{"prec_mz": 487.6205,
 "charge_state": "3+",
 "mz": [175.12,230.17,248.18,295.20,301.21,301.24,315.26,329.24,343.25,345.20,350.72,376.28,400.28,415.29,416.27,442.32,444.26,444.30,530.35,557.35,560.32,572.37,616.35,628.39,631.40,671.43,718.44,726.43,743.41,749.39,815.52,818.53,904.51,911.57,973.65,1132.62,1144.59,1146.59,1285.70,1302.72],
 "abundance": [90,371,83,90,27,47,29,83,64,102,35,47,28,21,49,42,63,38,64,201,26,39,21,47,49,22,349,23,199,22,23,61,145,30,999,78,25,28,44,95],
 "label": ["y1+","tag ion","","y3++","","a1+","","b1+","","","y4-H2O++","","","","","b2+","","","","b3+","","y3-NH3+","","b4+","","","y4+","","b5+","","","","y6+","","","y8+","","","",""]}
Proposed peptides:
1. [TMT6plex]-VLDADEGK[TMT6plex]R: almost certain
Formula: C57[13C]8H111N15[15N]2O20; Error: -0.3 ppm; Bonds covered: 7 of 8; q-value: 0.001; Source protein: USP6 N-terminal-like protein (USP6NL, A0A8C0Q2W1); Residues whose order the peaks leave open: G7-K8

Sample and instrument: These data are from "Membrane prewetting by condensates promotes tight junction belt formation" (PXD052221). Species: Canis lupus familiaris. Conditions of this sample: strain: MDCK-II. Cleaved with trypsin. Source instrument: Orbitrap Fusion Lumos.